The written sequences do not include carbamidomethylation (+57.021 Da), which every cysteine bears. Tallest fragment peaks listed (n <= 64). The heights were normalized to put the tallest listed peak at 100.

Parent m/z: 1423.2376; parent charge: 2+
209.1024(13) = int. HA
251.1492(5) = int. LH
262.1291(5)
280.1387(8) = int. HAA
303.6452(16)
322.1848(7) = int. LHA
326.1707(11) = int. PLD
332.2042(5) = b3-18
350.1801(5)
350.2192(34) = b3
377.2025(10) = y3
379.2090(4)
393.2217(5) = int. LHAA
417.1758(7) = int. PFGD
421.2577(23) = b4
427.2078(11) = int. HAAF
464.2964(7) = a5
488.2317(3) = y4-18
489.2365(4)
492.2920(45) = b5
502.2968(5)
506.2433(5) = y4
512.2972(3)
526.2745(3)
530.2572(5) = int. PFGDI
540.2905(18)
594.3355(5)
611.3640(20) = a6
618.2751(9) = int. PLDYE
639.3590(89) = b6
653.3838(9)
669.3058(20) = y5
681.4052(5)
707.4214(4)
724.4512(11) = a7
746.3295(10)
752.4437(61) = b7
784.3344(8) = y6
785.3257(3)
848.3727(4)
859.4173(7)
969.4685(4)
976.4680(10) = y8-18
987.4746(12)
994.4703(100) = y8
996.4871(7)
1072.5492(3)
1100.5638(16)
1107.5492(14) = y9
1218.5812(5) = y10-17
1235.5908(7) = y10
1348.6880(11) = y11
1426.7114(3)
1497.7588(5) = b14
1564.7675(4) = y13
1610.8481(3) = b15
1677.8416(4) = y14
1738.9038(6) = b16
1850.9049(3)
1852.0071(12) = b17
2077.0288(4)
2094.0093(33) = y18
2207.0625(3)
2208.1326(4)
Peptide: VLHAAFIPFGDITDIQIPLDYETEK
How sure: very high
Close rivals: none found
PTMs: none
Error: +0.7 ppm
Backbone bonds with an ion: 15 of 24
Source protein: Peptidyl-prolyl cis-trans isomerase E (PPIE, Q9UNP9)
Residues: 21-45
Organism: Homo sapiens
Observed mass: 2844.461 Da
Residues whose order the peaks leave open: V1-H3, P8-D11, T13-D14, P18-L19, T23-K25

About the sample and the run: Species listed for the study: Caenorhabditis elegans and Homo sapiens. Proteins were proteolysed with trypsin. The mass spectrometer used was Q Exactive HF, with HCD as the fragmentation method.